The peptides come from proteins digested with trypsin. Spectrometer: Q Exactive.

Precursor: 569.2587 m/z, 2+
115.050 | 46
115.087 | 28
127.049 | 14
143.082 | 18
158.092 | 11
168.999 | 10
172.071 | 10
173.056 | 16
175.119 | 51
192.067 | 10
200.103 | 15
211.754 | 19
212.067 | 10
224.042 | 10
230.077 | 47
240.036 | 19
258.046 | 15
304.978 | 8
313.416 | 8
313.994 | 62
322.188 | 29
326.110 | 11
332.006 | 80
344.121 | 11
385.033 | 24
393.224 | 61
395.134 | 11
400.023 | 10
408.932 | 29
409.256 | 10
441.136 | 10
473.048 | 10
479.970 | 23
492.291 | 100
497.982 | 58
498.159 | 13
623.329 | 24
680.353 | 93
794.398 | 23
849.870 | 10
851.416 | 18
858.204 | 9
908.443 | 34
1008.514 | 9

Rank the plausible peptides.
GGDGGNGMVAFR [confident, 99%]

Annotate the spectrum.
mz,ion
115.050,b2
158.092,y1-NH3
172.071,int GN
173.056,int GD
175.119,y1
212.067,b3-H2O
230.077,b3
322.188,y2
326.110,b5-H2O
344.121,b5
393.224,y3
441.136,b6-NH3
492.291,y4
498.159,b7-NH3
623.329,y5
680.353,y6
794.398,y7
851.416,y8
908.443,y9

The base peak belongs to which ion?
mz=492.291; ion=y4; description=the last 4 residues (VAFR), charge 1+

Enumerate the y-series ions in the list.
y1, y2, y3, y4, y5, y6, y7, y8 and y9.